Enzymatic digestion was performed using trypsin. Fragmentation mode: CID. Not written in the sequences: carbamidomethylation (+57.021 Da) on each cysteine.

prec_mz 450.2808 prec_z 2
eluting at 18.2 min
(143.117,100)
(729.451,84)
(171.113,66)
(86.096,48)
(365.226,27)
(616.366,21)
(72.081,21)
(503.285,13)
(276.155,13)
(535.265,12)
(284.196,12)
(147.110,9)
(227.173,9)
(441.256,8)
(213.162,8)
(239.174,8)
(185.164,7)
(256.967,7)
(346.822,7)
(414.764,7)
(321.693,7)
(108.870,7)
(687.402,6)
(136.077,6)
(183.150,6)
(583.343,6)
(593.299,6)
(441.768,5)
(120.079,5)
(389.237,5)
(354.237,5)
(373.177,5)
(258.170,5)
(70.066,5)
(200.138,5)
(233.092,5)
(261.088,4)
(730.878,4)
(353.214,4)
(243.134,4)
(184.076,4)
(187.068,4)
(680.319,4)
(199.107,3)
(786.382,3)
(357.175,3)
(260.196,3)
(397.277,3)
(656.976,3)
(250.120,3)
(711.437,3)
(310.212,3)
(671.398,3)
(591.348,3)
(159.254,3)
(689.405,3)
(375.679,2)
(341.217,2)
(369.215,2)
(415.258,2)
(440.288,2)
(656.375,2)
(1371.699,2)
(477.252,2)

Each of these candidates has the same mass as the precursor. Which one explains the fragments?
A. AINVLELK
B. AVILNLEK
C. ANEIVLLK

B. Number of matched b and y ions: 4 for A, 11 for B and 3 for C.

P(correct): 0.99
Identified fragments:
- immonium V, 72.08
- immonium L/I, 86.10
- a2+, 143.12
- y1+, 147.11
- b2+, 171.11
- int(VI-CO), 185.16
- int(VI), 213.16
- int(IL), 227.17
- int(LE), 243.13
- y2+, 276.16
- b3+, 284.20
- int(ILN), 341.22
- int(NLE), 357.18
- y6++, 365.23
- y3+, 389.24
- b4+, 397.28
- y7++, 414.76
- int(VILN), 440.29
- p-NH3++, 441.77
- y4+, 503.29
- y5+, 616.37
- y6-H2O+, 711.44
- y6+, 729.45